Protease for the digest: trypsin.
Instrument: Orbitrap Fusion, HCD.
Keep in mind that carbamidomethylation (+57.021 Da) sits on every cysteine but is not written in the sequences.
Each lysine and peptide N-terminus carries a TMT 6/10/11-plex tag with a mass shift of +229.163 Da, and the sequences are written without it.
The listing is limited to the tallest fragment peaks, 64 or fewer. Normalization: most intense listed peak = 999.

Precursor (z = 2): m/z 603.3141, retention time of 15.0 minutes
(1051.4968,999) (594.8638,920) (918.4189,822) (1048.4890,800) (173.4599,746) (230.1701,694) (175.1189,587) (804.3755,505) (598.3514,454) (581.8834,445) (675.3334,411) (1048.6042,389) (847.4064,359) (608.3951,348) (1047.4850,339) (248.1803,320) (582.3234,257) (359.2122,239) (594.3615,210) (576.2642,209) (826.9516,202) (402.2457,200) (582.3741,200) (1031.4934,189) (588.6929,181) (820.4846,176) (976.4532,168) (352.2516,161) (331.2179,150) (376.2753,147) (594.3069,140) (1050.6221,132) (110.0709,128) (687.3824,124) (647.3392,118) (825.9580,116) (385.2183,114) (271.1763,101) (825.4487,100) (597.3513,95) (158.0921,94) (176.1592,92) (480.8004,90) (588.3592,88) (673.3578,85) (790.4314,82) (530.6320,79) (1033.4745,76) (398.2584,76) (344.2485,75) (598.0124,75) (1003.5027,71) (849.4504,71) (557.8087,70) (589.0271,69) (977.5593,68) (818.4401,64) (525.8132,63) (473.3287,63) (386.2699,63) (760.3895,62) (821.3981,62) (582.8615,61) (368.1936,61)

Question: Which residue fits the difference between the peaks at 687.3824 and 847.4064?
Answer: A difference of 160.0240 is observed; it matches cysteine (C) with carbamidomethylation, residue mass 160.0306.

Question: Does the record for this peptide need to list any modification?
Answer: No, none to report.

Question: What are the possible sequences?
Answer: ECGVENIR
Estimated confidence: 0.99
Alternatives: -

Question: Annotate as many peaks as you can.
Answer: y1-NH3 at 158.0921; y1 at 175.1189; intact tag at 230.1701; y2-NH3 at 271.1763; a1 at 331.2179; b1 at 359.2122; y3-NH3 at 385.2183; y3 at 402.2457; b3 at 576.2642; p-H2O++ at 594.3069; a4 at 647.3392; b4 at 675.3334; y6 at 687.3824; b5 at 804.3755; y7 at 847.4064; b6 at 918.4189; a7 at 1003.5027; b7 at 1031.4934

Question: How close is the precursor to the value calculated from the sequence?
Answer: Expected m/z 603.3109; deviation +5.3 ppm.

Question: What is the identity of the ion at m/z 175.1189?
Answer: What appears at m/z 175.1189 is y1, namely the last residue (R), charge 1+.

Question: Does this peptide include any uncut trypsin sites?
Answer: No missed cleavages.

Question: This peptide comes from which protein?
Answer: Ferrochelatase, mitochondrial (FECH, P22830), residues 359 to 366.